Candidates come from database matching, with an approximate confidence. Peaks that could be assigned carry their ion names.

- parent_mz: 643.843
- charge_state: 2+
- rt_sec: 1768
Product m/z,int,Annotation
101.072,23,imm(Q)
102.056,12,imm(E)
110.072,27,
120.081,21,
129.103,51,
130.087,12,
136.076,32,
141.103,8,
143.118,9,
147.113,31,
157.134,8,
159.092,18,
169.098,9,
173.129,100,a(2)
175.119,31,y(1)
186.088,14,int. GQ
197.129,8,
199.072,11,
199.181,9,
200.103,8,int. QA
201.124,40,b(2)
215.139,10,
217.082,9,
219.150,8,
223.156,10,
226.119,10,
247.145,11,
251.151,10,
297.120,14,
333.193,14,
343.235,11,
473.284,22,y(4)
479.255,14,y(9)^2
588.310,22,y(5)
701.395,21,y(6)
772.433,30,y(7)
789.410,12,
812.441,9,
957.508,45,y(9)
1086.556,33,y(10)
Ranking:
  TVEGQALDINAR: firm, 99%
Mods: none; Calculated mass: 1285.6626 Da; Matched intensity: 52%; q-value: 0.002; Measured neutral mass: 1285.671 Da; Residues whose order the peaks leave open: T1-V2, G4-Q5, I9-A11

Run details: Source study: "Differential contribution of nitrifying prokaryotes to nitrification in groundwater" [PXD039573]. Groundwater filtered on 0.2 µm filters; phenol-chloroform protein extraction, SDS-PAGE, in-gel trypsin digestion; nanoLC-MS/MS on Q Exactive HF with TriVersa NanoMate chip coupling; search against metagenome-assembled genome proteins. Recorded for this sample: material: groundwater filter biomass (0.2 µm); setting: karstic carbonate rock aquifer groundwater; extract: phenol-chloroform protein extract, in-gel tryptic digest. The proteins were cleaved with trypsin. Fragment spectra were generated by HCD and measured on Q Exactive HF.